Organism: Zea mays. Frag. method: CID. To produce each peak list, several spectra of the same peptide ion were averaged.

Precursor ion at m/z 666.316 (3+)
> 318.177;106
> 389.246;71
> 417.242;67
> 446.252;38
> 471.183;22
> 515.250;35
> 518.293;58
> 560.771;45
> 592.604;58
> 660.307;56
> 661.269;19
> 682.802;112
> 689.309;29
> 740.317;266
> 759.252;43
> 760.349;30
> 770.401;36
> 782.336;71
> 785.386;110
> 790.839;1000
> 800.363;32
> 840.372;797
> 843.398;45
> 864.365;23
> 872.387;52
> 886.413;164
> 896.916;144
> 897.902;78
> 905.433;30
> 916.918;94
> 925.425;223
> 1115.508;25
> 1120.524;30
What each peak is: {"y4+": 446.252, "y8+": 905.433, "y10+ +SQ": 1120.524, "y10++": 560.771, "y12++ +ED": 682.802, "y13++ +D": 740.317, "y14++ +T": 790.839, "y15++ +V": 840.372, "y16++ +I": 896.916, "y17++ +G": 925.425, "b3+ +FGI": 318.177, "b4+ +V": 417.242, "b5+ +T": 518.293, "y14-NH3++": 782.336, "a4+": 389.246, "precursor-H2O+++": 660.307}
Leading candidate: FGIVTDEDSQTDKDVAEK 0.99
Order taken from the database: E7-D8, S9-Q10, T11-D14, V15-K18